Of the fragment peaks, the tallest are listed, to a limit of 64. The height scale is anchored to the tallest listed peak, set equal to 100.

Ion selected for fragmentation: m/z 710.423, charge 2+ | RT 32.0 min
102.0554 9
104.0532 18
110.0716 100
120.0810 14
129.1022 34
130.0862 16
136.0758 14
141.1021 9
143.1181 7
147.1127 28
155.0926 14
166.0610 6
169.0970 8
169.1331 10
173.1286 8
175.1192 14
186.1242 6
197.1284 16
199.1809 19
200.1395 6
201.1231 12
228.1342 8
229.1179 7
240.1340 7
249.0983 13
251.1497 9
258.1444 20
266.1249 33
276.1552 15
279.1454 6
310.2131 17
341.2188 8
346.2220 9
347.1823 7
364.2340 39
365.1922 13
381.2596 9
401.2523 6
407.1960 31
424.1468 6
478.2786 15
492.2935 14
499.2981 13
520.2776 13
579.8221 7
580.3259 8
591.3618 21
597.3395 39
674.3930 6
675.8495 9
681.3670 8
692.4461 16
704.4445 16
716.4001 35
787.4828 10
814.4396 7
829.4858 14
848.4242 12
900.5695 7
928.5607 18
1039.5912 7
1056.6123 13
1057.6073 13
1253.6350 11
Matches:
#1 IIHQVLPVIMEK (99%)
PTMs: none | Calculated mass: 1418.8319 Da | Share of listed intensity explained: 72% | Bond coverage: 10 of 11 | Taxon: Salmonella enterica | Precursor neutral mass: 1418.831 Da
Fragment matches:
imm(E) 102.0554
imm(M) 104.0532
imm(H) 110.0716
y1-H2O 129.1022
y1-NH3 130.0862
y1 147.1127
int. PV-CO 169.1331
int. PV 197.1284
a2 199.1809
int. QV-CO 200.1395
int. QV 228.1342
int. IH 251.1497
y2-H2O 258.1444
int. HQ 266.1249
y2 276.1552
int. VLP 310.2131
int. QVL 341.2188
b3-H2O 346.2220
b3 364.2340
int. HQV 365.1922
b7++ 401.2523
y3 407.1960
int. IHQV 478.2786
b4 492.2935
y4 520.2776
b5 591.3618
y10++ 597.3395
b6 704.4445
y6 716.4001
y7 829.4858
b8 900.5695
y8 928.5607
y9-NH3 1039.5912
y9 1056.6123
y9 13C 1057.6073

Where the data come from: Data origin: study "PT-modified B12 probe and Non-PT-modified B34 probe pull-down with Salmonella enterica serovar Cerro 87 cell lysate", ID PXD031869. This sample is of Salmonella enterica subsp. enterica serovar Cerro origin. The sample: strain: Cerro 87; material: cell lysate pull-down; medium: LB; treatment: PT-modified DNA probe B12 pull-down. Proteins were subjected to digestion with trypsin. Instrument of acquisition: Q Exactive.